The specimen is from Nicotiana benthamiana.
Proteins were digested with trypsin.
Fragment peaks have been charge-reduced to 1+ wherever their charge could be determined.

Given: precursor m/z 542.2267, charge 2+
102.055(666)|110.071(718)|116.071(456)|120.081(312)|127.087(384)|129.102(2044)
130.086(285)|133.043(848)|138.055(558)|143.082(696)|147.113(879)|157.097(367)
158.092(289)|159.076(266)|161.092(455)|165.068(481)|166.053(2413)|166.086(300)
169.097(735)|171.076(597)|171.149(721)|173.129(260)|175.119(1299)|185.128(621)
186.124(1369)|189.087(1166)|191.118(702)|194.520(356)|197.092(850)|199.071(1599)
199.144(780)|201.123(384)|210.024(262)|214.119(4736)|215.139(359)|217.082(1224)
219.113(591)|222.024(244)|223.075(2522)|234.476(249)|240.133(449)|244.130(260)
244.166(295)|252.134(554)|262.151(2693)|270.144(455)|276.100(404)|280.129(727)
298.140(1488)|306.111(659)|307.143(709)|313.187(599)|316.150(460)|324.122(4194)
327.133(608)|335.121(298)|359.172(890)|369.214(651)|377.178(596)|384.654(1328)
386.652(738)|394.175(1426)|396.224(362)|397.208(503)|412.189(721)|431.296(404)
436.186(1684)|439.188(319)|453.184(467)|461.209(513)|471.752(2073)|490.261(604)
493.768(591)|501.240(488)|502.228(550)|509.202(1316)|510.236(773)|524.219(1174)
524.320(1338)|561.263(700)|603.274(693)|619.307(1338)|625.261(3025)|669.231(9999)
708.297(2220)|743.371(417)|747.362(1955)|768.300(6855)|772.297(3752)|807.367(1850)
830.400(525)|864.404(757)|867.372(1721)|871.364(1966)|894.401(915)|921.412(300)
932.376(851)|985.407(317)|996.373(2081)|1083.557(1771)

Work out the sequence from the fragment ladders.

Precursor m/z = 542.2267, charge = 2+, neutral mass = 1082.439 Da.

Series: y; read from: C-terminus; start: water plus a proton (19.018):
y1 147.113: +128.095 = K
y2 307.143: +160.030 = C(+57.02)
y3 394.175: +87.032 = S
y4 509.202: +115.027 = D
y5 669.231: +160.029 = C(+57.02)
y6 768.300: +99.069 = V
y7 867.372: +99.072 = V
Delta (MH+ - last y): 216.07 = a gap that may be D + T, or E + S (this step gives no order)

b series, read from the N-terminus, starting from a proton (1.007):
b2 217.082: +216.075 = a gap that may be D + T, or E + S (this step gives no order)
b3 316.150: +99.068 = V

Combined: [216.075]VVC[Carbamidomethyl]DSC[Carbamidomethyl]K. These steps give only the mass of each gap.

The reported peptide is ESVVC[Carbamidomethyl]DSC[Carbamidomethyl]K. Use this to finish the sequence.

216.075 Da is ES, whose residues add up to 216.075.
The peptide's calculated mass is 1082.437 Da.

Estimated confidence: 99%
Assignments:
m/z 102.055: a1
m/z 129.102: y1-H2O
m/z 130.086: y1-NH3
m/z 133.043: C(cam) immonium
m/z 147.113: y1
m/z 189.087: a2
m/z 199.071: b2-H2O
m/z 217.082: b2
m/z 298.140: b3-H2O
m/z 307.143: y2
m/z 316.150: b3
m/z 335.121: y5^2
m/z 359.172: int. VVC[Carbamidomethyl]
m/z 384.654: y6^2
m/z 394.175: y3
m/z 397.208: b4-H2O
m/z 509.202: y4
m/z 669.231: y5
m/z 768.300: y6
m/z 867.372: y7